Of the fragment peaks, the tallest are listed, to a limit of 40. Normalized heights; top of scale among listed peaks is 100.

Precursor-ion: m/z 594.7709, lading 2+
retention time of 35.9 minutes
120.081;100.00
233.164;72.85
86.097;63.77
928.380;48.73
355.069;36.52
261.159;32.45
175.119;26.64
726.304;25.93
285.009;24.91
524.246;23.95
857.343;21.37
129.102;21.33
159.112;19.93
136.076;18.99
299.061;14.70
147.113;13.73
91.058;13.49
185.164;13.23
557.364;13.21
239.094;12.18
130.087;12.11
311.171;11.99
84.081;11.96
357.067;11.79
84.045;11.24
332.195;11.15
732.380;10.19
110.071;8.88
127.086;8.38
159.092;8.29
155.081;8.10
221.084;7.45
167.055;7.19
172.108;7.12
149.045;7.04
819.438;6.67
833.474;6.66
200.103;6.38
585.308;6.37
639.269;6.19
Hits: {"FLAMSDAYDR": "secure"}
Mods: none
Elemental formula: C52H77N13O17S
Precursor error: -0.7 ppm
Bonds covered: 6 of 9
Species: Canis lupus
Ion assignments: 175.119 [y1], 524.246 [y4], 639.269 [y5], 726.304 [y6], 857.343 [y7], 928.380 [y8], 261.159 [b2], 332.195 [b3], 233.164 [a2], 86.097 [L/I immonium], 120.081 [F immonium], 136.076 [Y immonium]

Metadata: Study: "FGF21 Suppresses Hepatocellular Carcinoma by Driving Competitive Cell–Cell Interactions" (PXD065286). The specimen is from Canis lupus familiaris. The sample: strain: MDCK; material: cells; genotype: FLAG-tagged ASK1 stable expression with tetracycline-inducible Scrib shRNA; extract: biotin switch, anti-FLAG immunoprecipitation of ASK1, trypsin digest. The proteins underwent trypsin digestion. The instrument in this experiment was Q Exactive.